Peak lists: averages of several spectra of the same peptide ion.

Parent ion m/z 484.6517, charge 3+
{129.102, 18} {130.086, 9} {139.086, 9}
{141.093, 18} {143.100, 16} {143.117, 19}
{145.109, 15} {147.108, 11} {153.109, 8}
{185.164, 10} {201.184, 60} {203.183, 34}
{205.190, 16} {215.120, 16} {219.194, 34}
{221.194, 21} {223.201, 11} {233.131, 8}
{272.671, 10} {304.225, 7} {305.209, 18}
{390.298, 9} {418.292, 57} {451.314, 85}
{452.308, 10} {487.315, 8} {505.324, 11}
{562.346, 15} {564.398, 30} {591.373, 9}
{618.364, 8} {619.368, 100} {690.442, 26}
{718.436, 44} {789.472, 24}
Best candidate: (+304.21)-LSGGVAVIK(+304.21)
Chance of being right: 50%
Close rivals: (+304.21)-LSGGVAVLK(+304.21) (prob. 50%)
The I/L forms fit the peaks equally well.
Labelled peaks under the best match: 305.209 (cleaved tag), 390.298 (a1), 418.292 (b1), 451.314 (y1), 487.315 (b2-H2O), 505.324 (b2), 562.346 (b3), 564.398 (y2), 591.373 (a4), 619.368 (b4), 690.442 (a5), 718.436 (b5), 789.472 (b6)

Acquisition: Sample species: Arabidopsis thaliana. Precursors were fragmented using HCD.